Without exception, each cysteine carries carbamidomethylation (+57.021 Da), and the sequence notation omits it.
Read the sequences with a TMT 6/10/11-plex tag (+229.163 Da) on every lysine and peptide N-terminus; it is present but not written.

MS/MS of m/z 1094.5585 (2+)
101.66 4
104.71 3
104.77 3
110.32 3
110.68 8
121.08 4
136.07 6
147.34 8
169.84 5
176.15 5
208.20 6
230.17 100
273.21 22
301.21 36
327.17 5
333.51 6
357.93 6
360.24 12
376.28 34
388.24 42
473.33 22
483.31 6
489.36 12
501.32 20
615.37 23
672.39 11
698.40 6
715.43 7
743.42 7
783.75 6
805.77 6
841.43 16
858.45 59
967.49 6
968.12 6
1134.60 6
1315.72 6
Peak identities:
376.28  y_1
489.36  y_2
967.49  y_6
301.21  b_1
388.24  b_2
501.32  b_3
615.37  b_4
672.39  b_5
743.42  b_6
858.45  b_7
1134.60  b_9
483.31  b_3-H2O
841.43  b_7-NH3
273.21  a_1
360.24  a_2
473.33  a_3
715.43  a_6
230.17  cleaved tag
Plausible peptides:
1) ASLNGADIYSGCCTLK | 0.99
PTMs: only the fixed ones
Precursor mass error: -2.1 ppm
Backbone bonds with an ion: 11 of 15
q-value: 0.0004
Protein match: Heterogeneous nuclear ribonucleoprotein L (HNRNPL, P14866)
Position in protein: 249-264
Species: Homo sapiens
Neutral mass: 2187.102 Da
Order taken from the database: I8-Y9, G11-T14

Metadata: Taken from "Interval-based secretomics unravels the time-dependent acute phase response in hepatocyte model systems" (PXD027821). The sample derives from Homo sapiens. Conditions of this sample: material: secretome (cell culture supernatant). Proteolysis was carried out with trypsin. For these measurements the instrument was Q Exactive.